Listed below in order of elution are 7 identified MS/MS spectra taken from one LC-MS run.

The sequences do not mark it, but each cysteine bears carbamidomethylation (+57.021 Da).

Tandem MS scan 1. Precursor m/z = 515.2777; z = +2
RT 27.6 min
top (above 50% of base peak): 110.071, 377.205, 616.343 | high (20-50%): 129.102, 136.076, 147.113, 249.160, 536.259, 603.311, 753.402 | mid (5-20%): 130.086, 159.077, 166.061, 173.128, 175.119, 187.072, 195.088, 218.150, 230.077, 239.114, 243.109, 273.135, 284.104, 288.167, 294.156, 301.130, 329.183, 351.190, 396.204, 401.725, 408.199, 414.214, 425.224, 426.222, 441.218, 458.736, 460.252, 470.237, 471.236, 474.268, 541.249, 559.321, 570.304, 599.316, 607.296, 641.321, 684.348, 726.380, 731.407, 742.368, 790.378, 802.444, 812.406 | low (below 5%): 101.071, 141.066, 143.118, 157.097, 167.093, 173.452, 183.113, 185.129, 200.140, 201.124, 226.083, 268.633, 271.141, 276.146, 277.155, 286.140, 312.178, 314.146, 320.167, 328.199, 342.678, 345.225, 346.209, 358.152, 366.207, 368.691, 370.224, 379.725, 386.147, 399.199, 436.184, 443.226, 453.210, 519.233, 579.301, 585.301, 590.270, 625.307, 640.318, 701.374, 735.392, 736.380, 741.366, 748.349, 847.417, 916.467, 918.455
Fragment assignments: 147.113 = y1 | 218.150 = y2 | 346.209 = y3 | 460.252 = y4 | 559.321 = y5 | 616.343 = y6 | 753.402 = y7 | 377.205 = y7^2+ | 916.467 = y8 | 458.736 = y8^2+ | 277.155 = b2 | 414.214 = b3 | 471.236 = b4 | 570.304 = b5 | 684.348 = b6 | 342.678 = b6^2+ | 812.406 = b7 | 129.102 = y1-H2O | 130.086 = y1-NH3 | 200.140 = y2-H2O | 201.124 = y2-NH3 | 328.199 = y3-H2O | 329.183 = y3-NH3 | 443.226 = y4-NH3 | 599.316 = y6-NH3 | 736.380 = y7-NH3 | 368.691 = y7-NH3^2+ | 396.204 = b3-H2O | 249.160 = a2 | 157.097 = int GV | 167.093 = int HG-CO | 195.088 = int HG | 243.109 = int NQ | 271.141 = int GVN | 273.135 = int YH-CO | 294.156 = int HGV | 301.130 = int YH | 314.146 = int NQA | 358.152 = int YHG | 399.199 = int GVNQ | 408.199 = int HGVN | 101.071 = immonium Q | 110.071 = immonium H | 136.076 = immonium Y
Suggested sequence: LYHGVNQAK - 0.99

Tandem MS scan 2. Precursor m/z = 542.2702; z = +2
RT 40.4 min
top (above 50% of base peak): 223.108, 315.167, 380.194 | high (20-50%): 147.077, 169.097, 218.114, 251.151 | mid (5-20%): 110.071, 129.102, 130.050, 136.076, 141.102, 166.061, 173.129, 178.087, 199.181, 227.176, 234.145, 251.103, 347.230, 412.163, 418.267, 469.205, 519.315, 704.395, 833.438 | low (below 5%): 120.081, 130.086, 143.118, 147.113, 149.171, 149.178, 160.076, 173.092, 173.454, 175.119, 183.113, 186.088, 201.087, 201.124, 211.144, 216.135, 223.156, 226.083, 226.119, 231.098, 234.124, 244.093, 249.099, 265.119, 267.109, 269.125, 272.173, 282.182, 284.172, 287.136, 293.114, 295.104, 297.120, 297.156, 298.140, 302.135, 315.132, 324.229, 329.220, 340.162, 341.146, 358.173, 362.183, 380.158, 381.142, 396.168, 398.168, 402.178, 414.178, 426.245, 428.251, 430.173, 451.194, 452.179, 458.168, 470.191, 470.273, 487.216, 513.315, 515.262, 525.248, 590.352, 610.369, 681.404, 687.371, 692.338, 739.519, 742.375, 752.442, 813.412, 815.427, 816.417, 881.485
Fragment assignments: 147.113 = y1 | 234.145 = y2 | 347.230 = y3 | 418.267 = y4 | 519.315 = y5 | 590.352 = y6 | 704.395 = y7 | 833.438 = y8 | 251.103 = b2 | 129.102 = y1-H2O | 130.086 = y1-NH3 | 216.135 = y2-H2O | 329.220 = y3-H2O | 687.371 = y7-NH3 | 815.427 = y8-H2O | 816.417 = y8-NH3 | 223.108 = a2 | 269.125 = int NAT-H2O | 287.136 = int NAT | 297.120 = int ENA-H2O | 315.132 = int ENA | 358.173 = int NATA | 136.076 = immonium Y
Suggested sequence: SYENATAISK - 0.99
Likely interfering peptide: VTEAAALAAHK (2+, m/z 541.30): 201.124 = b2 | 284.172 = y2 | 426.245 = y4 | 610.369 = y6 | 681.404 = y7 | 752.442 = y8 | 881.485 = y9

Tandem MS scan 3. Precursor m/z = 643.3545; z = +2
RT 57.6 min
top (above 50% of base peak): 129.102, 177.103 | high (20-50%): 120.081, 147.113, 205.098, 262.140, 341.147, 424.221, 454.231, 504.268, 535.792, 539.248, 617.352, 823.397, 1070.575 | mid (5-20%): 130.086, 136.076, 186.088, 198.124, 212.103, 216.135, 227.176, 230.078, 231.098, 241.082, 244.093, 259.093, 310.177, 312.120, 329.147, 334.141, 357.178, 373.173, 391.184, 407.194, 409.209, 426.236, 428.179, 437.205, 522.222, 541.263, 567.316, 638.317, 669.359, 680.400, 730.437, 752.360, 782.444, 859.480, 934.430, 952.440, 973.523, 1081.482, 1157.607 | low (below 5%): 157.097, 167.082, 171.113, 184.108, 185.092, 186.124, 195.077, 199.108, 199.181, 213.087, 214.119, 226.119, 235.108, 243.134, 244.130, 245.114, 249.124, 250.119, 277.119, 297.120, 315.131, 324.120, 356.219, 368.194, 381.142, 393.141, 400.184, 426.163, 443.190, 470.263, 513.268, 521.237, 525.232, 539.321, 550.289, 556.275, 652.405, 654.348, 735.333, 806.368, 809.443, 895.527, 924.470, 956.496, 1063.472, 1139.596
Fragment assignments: 147.113 = y1 | 262.140 = y2 | 391.184 = y3 | 504.268 = y4 | 617.352 = y5 | 730.437 = y6 | 859.480 = y7 | 973.523 = y8 | 1070.575 = y9 | 535.792 = y9^2+ | 1157.607 = y10 | 216.135 = b2 | 556.275 = b5 | 669.359 = b6 | 782.444 = b7 | 895.527 = b8 | 1139.596 = b10 | 129.102 = y1-H2O | 130.086 = y1-NH3 | 244.130 = y2-H2O | 245.114 = y2-NH3 | 373.173 = y3-H2O | 956.496 = y8-NH3 | 198.124 = b2-H2O | 199.108 = b2-NH3 | 539.248 = b5-NH3 | 341.147 = int PNE | 356.219 = int EIL | 357.178 = int NEI | 428.179 = int SPNE | 454.231 = int PNEI | 470.263 = int NEIL | 567.316 = int PNEIL | 680.400 = int PNEILL
Suggested sequence: KSPNEILLEDK - 0.99
Likely interfering peptide: GFEEANVDNYK (2+, m/z 643.29): 205.098 = b2 | 310.177 = y2 | 334.141 = b3 | 424.221 = y3 | 638.317 = y5 | 752.360 = y6 | 823.397 = y7 | 952.440 = y8 | 1081.482 = y9

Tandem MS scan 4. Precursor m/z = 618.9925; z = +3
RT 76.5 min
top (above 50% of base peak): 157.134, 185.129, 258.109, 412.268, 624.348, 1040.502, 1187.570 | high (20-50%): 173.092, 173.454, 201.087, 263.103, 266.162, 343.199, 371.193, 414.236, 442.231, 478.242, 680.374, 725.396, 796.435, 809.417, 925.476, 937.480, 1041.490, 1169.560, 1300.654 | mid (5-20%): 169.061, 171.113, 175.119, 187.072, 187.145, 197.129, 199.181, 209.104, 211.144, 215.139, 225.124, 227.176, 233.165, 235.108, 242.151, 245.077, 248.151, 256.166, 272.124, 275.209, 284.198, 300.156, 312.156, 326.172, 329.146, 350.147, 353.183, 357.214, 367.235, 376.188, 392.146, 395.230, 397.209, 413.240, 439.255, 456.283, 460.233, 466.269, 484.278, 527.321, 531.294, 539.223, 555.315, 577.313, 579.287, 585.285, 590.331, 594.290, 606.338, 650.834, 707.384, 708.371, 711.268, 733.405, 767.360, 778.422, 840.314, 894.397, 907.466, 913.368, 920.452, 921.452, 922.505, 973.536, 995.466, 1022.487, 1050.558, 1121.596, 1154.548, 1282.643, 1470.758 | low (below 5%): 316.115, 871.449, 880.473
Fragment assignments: 275.209 = y2 | 412.268 = y3 | 624.348 = y5 | 725.396 = y6 | 796.435 = y7 | 925.476 = y8 | 1040.502 = y9 | 1187.570 = y10 | 594.290 = y10^2+ | 1300.654 = y11 | 650.834 = y11^2+ | 1470.758 = y13 | 871.449 = y16^2+ | 185.129 = b2 | 256.166 = b3 | 442.231 = b5 | 555.315 = b6 | 606.338 = y5-H2O | 708.371 = y6-NH3 | 778.422 = y7-H2O | 907.466 = y8-H2O | 1022.487 = y9-H2O | 1169.560 = y10-H2O | 585.285 = y10-H2O^2+ | 1282.643 = y11-H2O | 157.134 = a2 | 414.236 = a5 | 527.321 = a6 | 169.061 = int EG-H2O | 171.113 = int GL | 173.092 = int AT | 187.072 = int EG | 199.181 = int LI-CO | 201.087 = int AE | 227.176 = int LI | 235.108 = int FD-CO | 245.077 = int DE | 258.109 = int AEG | 263.103 = int FD | 266.162 = int HK | 272.124 = int AAE | 284.198 = int GLI | 300.156 = int EGL | 316.115 = int DEA | 329.146 = int AAEG | 350.147 = int PDH | 371.193 = int AEGL | 376.188 = int IFD | 392.146 = int FDE | 413.240 = int EGLI | 478.242 = int PDHK
Suggested sequence: IAAEGLIFDEATPDHKK - 0.99

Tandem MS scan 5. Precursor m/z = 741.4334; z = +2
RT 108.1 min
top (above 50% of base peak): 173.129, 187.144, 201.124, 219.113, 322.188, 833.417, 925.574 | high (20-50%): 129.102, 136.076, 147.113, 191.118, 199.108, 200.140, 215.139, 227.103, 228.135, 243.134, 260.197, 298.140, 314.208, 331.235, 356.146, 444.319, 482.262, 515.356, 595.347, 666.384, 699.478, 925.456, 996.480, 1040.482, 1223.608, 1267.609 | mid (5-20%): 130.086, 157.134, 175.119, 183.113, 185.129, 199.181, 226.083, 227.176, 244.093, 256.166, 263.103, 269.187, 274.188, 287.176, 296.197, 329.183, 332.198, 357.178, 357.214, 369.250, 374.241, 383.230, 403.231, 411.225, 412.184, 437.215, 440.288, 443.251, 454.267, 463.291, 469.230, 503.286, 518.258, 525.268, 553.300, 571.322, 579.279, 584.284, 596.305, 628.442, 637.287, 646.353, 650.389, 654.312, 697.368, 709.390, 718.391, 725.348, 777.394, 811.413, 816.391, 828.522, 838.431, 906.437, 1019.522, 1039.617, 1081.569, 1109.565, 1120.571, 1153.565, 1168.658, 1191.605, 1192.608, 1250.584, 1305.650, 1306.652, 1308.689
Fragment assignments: 147.113 = y1 | 260.197 = y2 | 331.235 = y3 | 444.319 = y4 | 515.356 = y5 | 628.442 = y6 | 699.478 = y7 | 828.522 = y8 | 925.574 = y9 | 463.291 = y9^2+ | 1039.617 = y10 | 1168.658 = y11 | 201.124 = b2 | 314.208 = b3 | 443.251 = b4 | 129.102 = y1-H2O | 130.086 = y1-NH3 | 183.113 = b2-H2O | 296.197 = b3-H2O | 173.129 = a2 | 256.166 = int ALA | 298.140 = int PEA | 357.178 = int IEN | 369.250 = int ALAI | 411.225 = int PEAL | 412.184 = int NPEA | 482.262 = int PEALA | 595.347 = int PEALAI
Suggested sequence: SLIENPEALAIALK - 0.99
Likely interfering peptide: TINLDNNIFDFR (2+, m/z 741.37): 175.119 = y1 | 215.139 = b2 | 322.188 = y2 | 329.183 = b3 | 437.215 = y3 | 584.284 = y4 | 697.368 = y5 | 811.413 = y6 | 925.456 = y7 | 1040.482 = y8 | 1153.565 = y9 | 1267.609 = y10

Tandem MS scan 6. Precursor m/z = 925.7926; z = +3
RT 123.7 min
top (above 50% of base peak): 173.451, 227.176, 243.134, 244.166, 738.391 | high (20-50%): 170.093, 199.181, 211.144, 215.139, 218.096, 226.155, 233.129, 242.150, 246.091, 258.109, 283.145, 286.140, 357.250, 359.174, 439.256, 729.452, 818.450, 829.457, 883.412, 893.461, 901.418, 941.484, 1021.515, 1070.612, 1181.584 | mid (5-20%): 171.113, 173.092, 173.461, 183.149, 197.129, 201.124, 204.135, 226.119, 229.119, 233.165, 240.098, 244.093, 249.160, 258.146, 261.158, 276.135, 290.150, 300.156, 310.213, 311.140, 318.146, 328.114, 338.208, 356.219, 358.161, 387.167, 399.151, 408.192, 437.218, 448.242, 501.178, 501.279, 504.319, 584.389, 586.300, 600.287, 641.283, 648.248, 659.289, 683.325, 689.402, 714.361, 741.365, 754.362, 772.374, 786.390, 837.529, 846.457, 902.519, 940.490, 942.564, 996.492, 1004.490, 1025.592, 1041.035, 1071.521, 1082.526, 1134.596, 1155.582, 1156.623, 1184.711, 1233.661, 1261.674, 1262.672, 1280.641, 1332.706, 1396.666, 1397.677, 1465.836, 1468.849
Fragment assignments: 244.166 = y2 | 357.250 = y3 | 504.319 = y4 | 689.402 = y6 | 893.461 = y8 | 1021.515 = y9 | 1134.596 = y10 | 243.134 = b2 | 356.219 = b3 | 600.287 = b5 | 772.374 = b7 | 901.418 = b8 | 1071.521 = b10 | 226.155 = y2-H2O | 829.457 = y8-CH4SO | 1004.490 = y9-NH3 | 1233.661 = y11-CH4SO | 1280.641 = y11-NH3 | 714.361 = y12-NH3^2+ | 338.208 = b3-H2O | 683.325 = b6-H2O | 754.362 = b7-H2O | 883.412 = b8-H2O | 996.492 = b9-H2O | 215.139 = a2 | 300.156 = int ELG | 318.146 = int GPY | 358.161 = int LED | 408.192 = int PYF
Suggested sequence: ELLEDTAELGPYFYIQGM(ox)GQFLPK - 0.99

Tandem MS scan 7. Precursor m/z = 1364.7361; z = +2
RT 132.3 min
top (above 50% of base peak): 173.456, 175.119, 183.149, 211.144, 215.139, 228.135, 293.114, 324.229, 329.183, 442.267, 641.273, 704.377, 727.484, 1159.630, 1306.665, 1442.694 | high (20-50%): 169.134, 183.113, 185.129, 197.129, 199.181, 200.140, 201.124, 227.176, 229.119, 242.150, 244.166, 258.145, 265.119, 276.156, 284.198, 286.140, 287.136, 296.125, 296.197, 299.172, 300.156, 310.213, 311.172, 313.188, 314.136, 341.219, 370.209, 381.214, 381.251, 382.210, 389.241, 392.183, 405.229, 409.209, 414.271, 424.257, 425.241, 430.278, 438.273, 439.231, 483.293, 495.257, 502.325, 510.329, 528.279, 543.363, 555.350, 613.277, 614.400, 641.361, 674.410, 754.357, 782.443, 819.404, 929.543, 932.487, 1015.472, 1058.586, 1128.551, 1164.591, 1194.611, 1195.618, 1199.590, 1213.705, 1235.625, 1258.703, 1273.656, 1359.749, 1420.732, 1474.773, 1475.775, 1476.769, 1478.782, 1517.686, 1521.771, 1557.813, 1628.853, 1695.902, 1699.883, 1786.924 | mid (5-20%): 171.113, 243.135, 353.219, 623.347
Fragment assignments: 175.119 = y1 | 430.278 = y4 | 543.363 = y5 | 614.400 = y6 | 727.484 = y7 | 929.543 = y9 | 1058.586 = y10 | 1159.630 = y11 | 1258.703 = y12 | 1359.749 = y13 | 1474.773 = y14 | 215.139 = b2 | 442.267 = b4 | 555.350 = b5 | 1557.813 = y15-CH4SO | 1628.853 = y16-CH4SO | 1699.883 = y17-CH4SO | 1786.924 = y18-CH4SO | 197.129 = b2-H2O | 310.213 = b3-H2O | 424.257 = b4-H2O | 425.241 = b4-NH3 | 414.271 = a4 | 300.156 = int DLA | 311.172 = int TLN-H2O | 324.229 = int LPI | 329.183 = int TLN | 341.219 = int LNL | 438.273 = int LNLP | 1475.775 = y14 isotope | 1476.769 = y14 2nd isotope
Suggested sequence: ITLNLPILSAAM(ox)DTVTESDLAIALAR - 0.90
Likely interfering peptide: DGMTVHIGGFIACGTPESIITALIEK (2+, m/z 1365.70): 276.156 = y2 | 389.241 = y3 | 502.325 = y4 | 641.273 = b6 | 674.410 = y6 | 754.357 = b7 | 1015.472 = b10 | 1128.551 = b11 | 1199.590 = b12 | 1213.705 = y11 | 1517.686 = b15

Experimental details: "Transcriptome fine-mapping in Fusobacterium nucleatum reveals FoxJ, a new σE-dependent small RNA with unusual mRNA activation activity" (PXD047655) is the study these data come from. The sample comes from Fusobacterium nucleatum subsp. nucleatum ATCC 23726. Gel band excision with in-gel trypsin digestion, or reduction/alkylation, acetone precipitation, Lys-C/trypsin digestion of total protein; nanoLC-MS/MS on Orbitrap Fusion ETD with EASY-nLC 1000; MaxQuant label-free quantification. Sample conditions: strain: ATCC 23726; material: cells; genome: NZ_CP028109.1. Enzyme: trypsin. For these measurements the instrument was Orbitrap Fusion and fragmentation was done by HCD.